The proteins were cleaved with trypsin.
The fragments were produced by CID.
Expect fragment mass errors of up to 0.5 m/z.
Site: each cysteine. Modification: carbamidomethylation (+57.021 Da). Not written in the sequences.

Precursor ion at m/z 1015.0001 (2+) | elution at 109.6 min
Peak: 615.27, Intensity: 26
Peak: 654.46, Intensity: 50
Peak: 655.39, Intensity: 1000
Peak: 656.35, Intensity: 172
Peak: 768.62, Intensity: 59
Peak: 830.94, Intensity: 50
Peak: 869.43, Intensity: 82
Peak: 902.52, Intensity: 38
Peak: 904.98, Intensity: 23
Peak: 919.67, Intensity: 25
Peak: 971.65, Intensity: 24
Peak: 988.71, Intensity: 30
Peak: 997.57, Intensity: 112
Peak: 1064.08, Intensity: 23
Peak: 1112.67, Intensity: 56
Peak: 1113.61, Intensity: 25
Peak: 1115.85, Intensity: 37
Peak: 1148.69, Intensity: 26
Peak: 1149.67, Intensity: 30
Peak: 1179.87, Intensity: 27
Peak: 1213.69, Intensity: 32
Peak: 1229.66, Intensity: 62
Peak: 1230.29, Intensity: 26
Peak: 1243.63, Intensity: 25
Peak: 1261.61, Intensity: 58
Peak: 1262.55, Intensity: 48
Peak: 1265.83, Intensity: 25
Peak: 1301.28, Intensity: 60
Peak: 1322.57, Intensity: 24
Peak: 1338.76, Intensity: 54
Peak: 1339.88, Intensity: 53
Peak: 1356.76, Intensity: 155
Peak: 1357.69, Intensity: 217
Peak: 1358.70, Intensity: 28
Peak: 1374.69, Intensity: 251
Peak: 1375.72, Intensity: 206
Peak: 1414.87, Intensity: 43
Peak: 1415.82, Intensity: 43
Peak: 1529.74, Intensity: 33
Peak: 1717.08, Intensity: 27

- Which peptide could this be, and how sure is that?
  ILCIDGGSTDQTIPMIER(+10), 0.99

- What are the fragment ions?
  b5 = 615.27, b6-H2O = 654.46, y5 = 655.39, y5 isotope = 656.35, y6 = 768.62, y7 = 869.43, y8 = 997.57, y9 = 1112.67, y9 isotope = 1113.61, y10 = 1213.69, b12-H2O = 1243.63, b12 = 1261.61, b12 isotope = 1262.55, b13-H2O = 1356.76, y12 = 1357.69, y12 isotope = 1358.70, b13 = 1374.69, b13 isotope = 1375.72, y13 = 1414.87, y13 isotope = 1415.82, y14 = 1529.74

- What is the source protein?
  Putative glycosyltransferase TagX (tagX, Q99VX6), residues 31 to 48.

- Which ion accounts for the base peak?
  The ion y5 accounts for m/z 655.39: the last 5 residues (PMIER), charge 1+.